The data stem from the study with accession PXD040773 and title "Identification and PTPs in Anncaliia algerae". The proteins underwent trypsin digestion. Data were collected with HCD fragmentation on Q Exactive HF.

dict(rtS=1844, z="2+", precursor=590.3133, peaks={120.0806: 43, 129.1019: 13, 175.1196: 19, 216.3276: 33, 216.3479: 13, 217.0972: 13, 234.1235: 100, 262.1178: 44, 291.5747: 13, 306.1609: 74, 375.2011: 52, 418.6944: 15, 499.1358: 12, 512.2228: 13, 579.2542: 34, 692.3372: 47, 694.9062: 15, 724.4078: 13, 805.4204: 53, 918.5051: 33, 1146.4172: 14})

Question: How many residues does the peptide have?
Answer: The peptide has 10 residues.

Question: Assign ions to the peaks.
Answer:
120.0806,imm(F)
175.1196,y1
234.1235,a2
262.1178,b2
306.1609,y2
375.2011,b3
579.2542,y5
692.3372,y6
805.4204,y7
918.5051,y8

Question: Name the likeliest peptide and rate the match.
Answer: NFIIIASDMR
How sure: almost certain

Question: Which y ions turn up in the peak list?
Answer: y1, y2, y5, y6, y7 and y8.

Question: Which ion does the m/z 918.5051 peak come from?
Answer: You are looking at y8 at m/z 918.5051, which corresponds to the last 8 residues (IIIASDMR), charge 1+.

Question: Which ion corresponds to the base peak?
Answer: The peak at m/z 234.1235 belongs to a2, i.e. the first 2 residues (NF), charge 1+, minus CO.